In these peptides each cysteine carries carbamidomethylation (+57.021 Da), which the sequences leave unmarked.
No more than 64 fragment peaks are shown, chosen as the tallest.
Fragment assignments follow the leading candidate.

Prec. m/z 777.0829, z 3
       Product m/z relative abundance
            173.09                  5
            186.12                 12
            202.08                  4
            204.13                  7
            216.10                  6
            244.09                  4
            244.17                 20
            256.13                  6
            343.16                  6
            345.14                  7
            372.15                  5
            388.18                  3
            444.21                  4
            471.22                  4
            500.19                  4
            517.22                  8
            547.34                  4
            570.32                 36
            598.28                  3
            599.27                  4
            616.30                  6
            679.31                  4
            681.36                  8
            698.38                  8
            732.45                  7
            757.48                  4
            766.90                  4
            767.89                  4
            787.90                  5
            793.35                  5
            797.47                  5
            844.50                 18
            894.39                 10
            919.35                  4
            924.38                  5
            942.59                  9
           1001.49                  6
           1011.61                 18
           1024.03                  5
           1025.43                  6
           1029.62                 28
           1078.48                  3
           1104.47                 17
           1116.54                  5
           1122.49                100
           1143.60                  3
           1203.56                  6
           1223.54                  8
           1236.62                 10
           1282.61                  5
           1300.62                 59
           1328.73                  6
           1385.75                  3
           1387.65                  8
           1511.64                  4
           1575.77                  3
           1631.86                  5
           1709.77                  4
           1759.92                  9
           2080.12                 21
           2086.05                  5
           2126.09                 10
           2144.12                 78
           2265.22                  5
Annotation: 244.17 y2; 570.32 y5; 698.38 y6; 1116.54 y10; 1203.56 y11; 1300.62 y12; 1387.65 y13; 1024.03 y19++; 2144.12 y20; 186.12 b2; 732.45 b7; 942.59 b9; 1029.62 b10; 1328.73 b13; 1385.75 b14; 766.90 b15++; 1631.86 b16; 1759.92 b17; 2086.05 b20; 681.36 y6-NH3; 1236.62 y12-CH4SO; 1282.61 y12-H2O; 2080.12 y20-CH4SO; 2126.09 y20-H2O; 1011.61 b10-H2O; 547.34 internal PPRPV
Assignment: GKPPRPVPLSPSDGM(ox)VQPTQPK (0.99)
Precursor mass error: +0.4 ppm | Explained intensity: 56% | Measured neutral mass: 2328.227 Da | Stretches of unproven order: G1-K2, P4-V7, P8-L9, P18-Q20, P21-K22

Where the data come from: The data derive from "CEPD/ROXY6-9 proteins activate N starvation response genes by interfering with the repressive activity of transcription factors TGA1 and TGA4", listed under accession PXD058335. The analysed material came from Arabidopsis thaliana. Digestion protease: trypsin. Source instrument: Q Exactive HF. These are deconvoluted peaks, so an ion of higher charge, the precursor included, can appear at its 1+ m/z.